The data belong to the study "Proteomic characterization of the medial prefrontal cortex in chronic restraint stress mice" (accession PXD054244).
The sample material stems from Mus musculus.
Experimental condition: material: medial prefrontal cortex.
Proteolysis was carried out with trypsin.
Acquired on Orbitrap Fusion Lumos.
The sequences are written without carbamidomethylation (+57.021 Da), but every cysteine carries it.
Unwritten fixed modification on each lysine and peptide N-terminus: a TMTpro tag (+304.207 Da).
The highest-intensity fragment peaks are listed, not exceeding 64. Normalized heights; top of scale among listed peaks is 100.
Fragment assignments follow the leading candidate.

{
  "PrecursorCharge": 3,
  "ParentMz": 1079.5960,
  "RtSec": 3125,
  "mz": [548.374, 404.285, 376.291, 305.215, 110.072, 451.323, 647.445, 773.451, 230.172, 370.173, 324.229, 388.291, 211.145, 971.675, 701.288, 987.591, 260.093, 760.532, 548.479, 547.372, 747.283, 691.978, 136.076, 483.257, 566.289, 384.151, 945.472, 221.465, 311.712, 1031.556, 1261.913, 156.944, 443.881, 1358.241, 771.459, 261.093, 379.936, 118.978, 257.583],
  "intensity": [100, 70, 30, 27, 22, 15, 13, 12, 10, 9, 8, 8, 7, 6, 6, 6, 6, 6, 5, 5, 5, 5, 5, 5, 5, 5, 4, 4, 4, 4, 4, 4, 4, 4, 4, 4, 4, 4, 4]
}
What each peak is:
y2: 548.374
b1: 404.285
a1: 376.291
whole tag: 305.215
imm H: 110.072
y1: 451.323
y3: 647.445
b5: 773.451
internal PGSQ: 370.173
y3^2: 324.229
internal PI: 211.145
b7: 987.591
y4: 760.532
imm Y: 136.076
internal PGSQL: 483.257
b15^2: 945.472
y11^2: 771.459
internal ME: 261.093
Assignment: VPGSQLTVGYMEEHGFTEPILVPK
Conf.: highly likely
Chemical formula: C136[13C]14H236N30[15N]4O42S | Theoretical neutral mass: 3235.7448 Da | Error: +6.6 ppm | Explained intensity: 76% | Backbone bonds with an ion: 9 of 23 | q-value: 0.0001 | Source protein: Lysine-specific demethylase PHF2 (Phf2, Q9WTU0) | Protein positions: 108-131 | Species: Mus musculus | Observed mass: 3235.766 Da | Order not shown by the fragments: P2-Q5, L6-T7, V8-E13, H14-G15, F16-I20